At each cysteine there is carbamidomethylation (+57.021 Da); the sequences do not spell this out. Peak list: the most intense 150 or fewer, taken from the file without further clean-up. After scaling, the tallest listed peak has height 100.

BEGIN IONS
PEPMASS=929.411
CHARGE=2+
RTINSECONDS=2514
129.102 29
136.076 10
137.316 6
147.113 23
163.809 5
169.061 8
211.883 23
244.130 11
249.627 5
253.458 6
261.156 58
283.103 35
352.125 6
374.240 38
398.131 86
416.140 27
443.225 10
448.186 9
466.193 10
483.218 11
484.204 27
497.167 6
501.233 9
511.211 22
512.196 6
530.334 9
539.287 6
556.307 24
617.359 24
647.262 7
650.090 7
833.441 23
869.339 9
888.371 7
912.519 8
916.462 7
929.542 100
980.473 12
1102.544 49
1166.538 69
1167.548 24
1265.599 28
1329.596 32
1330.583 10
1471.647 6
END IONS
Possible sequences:
* EGNDLYGEM[+15.9949]SESGVINK, 0.99
Modified residues: oxidation on M9
Intensity explained: 66%
Backbone bonds with an ion: 10 of 16
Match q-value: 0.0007
Protein match: ATP synthase subunit beta (atpD, Q180W5)
Order not shown by the fragments: E1-D4, G7-E8, S10-E11, G13-V14
Labelled peaks:
- 398.131: b4-H2O
- 1166.538: y11
- 261.156: y2
- 1102.544: y11-CH4SO
- 374.240: y3
- 283.103: b3-H2O
- 1329.596: y12
- 129.102: y1-H2O
- 1265.599: y12-CH4SO
- 416.140: b4
- 1167.548: y11 iso1
- 617.359: y6
- 833.441: y8
- 147.113: y1
- 511.211: b5-H2O
- 980.473: y9
- 244.130: y2-NH3
- 136.076: immonium Y
- 530.334: y5
- 169.061: b2-H2O
- 497.167: int(YGEM[+15.9949])
- 512.196: b5-NH3

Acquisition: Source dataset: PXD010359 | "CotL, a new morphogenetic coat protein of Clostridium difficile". Origin (species): Clostridioides difficile 630. Sample details: strain: 630; material: spores; extract: total spore proteins, urea 8 M. Digestion of the proteins employed trypsin. The mass spectrometer used was Q Exactive HF, with HCD as the fragmentation method.